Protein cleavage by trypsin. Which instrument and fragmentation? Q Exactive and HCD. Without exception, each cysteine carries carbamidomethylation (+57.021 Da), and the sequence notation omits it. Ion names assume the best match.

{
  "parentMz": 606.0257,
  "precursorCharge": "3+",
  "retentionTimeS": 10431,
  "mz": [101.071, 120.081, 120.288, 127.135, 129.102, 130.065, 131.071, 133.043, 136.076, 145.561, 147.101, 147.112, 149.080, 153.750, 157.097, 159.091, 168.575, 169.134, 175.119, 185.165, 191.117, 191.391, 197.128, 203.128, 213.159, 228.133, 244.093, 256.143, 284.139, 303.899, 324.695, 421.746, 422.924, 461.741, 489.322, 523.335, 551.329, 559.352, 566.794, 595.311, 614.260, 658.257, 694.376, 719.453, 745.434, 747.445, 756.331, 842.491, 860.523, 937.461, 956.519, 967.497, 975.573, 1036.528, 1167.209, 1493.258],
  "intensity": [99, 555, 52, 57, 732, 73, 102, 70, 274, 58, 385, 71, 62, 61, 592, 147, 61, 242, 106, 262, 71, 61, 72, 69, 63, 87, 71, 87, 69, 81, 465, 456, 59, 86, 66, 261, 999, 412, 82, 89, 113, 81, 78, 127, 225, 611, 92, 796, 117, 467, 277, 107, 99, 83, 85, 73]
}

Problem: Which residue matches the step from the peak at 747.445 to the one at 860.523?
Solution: Here the gap is 113.078, a match for leucine or isoleucine (L/I) with its residue mass of 113.084.

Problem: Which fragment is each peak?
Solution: y1 +R at 175.119; y5 at 559.352; y6 +W at 745.434; y7 +P at 842.491; y7++ at 421.746; y8 +N at 956.519; b5 at 551.329; b6++ +P at 324.695; b7 +V at 747.445; b8 +L at 860.523; a5 at 523.335; a7 at 719.453; internal PV-CO at 169.134; internal VL-CO at 185.165; internal PV at 197.128; internal VL at 213.159; internal LN at 228.133; internal PW-CO at 256.143; internal PW at 284.139; Imm-W at 159.091

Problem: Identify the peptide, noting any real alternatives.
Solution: RSPPLPVLNPWALLSR [99%]

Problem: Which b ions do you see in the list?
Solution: b5, b6, b7 and b8.

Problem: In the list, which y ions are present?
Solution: y1, y5, y6, y7 and y8.